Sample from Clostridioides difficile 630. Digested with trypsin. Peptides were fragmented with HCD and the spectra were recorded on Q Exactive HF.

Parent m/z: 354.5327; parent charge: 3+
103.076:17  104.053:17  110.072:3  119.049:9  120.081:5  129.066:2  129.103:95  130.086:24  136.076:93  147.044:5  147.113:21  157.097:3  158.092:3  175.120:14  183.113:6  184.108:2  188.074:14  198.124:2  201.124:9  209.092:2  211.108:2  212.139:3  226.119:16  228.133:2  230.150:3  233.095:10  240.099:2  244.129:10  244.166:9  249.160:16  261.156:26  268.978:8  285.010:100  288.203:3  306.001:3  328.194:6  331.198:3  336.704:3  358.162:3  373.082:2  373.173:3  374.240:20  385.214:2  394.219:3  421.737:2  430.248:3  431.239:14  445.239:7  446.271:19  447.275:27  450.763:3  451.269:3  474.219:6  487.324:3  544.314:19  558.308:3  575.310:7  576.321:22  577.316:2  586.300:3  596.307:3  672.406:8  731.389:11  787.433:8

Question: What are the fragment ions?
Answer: 147.113 -> y1 +K | 261.156 -> y2 +N | 374.240 -> y3 +L | 487.324 -> y4 +I | 244.166 -> y4++ | 731.389 -> y6 +ED | 430.248 -> y7++ +K | 331.198 -> b3 +TTK | 129.103 -> y1-H2O | 130.086 -> y1-NH3 | 244.129 -> y2-NH3 | 421.737 -> y7-NH3++ | 157.097 -> b3-H2O++

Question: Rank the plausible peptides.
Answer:
- TTKEDILNK | confident

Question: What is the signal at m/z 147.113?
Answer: m/z: 147.113 | Ion: y1 | Description: the last residue (K), charge 1+

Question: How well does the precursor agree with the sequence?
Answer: Theoretical m/z = 354.5328, thus error = -0.2 ppm.

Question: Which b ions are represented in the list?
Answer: b3.

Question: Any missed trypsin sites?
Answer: Cleavage did not occur after K3; the total is 1.